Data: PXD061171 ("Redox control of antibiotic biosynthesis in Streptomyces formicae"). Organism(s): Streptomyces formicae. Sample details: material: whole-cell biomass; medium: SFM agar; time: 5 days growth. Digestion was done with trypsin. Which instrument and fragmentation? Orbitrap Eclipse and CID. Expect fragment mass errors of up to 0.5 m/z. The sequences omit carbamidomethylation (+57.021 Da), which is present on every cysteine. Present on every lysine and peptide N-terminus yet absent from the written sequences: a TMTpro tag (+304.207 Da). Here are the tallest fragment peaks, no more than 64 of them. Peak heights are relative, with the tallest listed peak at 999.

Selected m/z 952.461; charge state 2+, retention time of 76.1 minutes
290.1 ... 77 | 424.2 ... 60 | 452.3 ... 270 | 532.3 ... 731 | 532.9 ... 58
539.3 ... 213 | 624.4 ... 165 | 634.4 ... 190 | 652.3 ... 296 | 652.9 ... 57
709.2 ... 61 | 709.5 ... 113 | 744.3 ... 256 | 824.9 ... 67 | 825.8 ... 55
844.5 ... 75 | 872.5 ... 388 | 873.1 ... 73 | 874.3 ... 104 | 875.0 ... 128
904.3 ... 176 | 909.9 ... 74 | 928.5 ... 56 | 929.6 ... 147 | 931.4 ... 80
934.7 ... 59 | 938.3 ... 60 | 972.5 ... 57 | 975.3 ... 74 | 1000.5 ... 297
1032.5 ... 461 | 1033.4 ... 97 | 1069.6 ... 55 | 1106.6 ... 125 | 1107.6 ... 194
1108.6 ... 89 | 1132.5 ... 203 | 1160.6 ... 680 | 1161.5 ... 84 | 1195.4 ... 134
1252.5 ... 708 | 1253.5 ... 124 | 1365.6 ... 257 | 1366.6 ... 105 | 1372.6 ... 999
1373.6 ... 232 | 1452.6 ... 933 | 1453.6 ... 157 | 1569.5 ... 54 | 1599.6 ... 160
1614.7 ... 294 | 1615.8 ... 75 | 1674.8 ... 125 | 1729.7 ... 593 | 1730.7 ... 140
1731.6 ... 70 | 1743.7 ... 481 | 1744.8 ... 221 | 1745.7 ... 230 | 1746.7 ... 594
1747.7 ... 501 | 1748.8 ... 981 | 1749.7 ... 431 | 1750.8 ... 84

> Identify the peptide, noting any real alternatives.
- FSLGYGACPDLEDR [99%]

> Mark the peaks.
  1372.6 b10
  1452.6 y13
  532.3 y4
  1252.5 y11
  1160.6 b8
  1729.7 b13
  1032.5 y9
  872.5 b5
  1000.5 b7
  652.3 b3
  1614.7 b12
  452.3 b1
  1365.6 y12
  744.3 y6
  1373.6 b10 13C
  539.3 b2
  1132.5 a8
  634.4 b3-H2O
  904.3 y7
  624.4 a3
  1453.6 y13 13C
  929.6 b6
  1730.7 b13 13C
  1195.4 y10
  1253.5 y11 13C
  709.5 b4
  1366.6 y12 13C
  1033.4 y9 13C
  1161.5 b8 13C
  290.1 y2
  1615.8 b12 13C
  844.5 a5
  975.3 y8
  424.2 a1
  972.5 a7

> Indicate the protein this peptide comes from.
Methionine synthase (KY5_1460c, A0A291Q4M2), residues 1130 to 1143; it is shared, with other genes numbering 1.

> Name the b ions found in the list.
b1, b2, b3, b4, b5, b6, b7, b8, b10, b12 and b13.

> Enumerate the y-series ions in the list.
y2, y4, y6, y7, y8, y9, y10, y11, y12 and y13.

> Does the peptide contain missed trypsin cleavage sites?
There are none.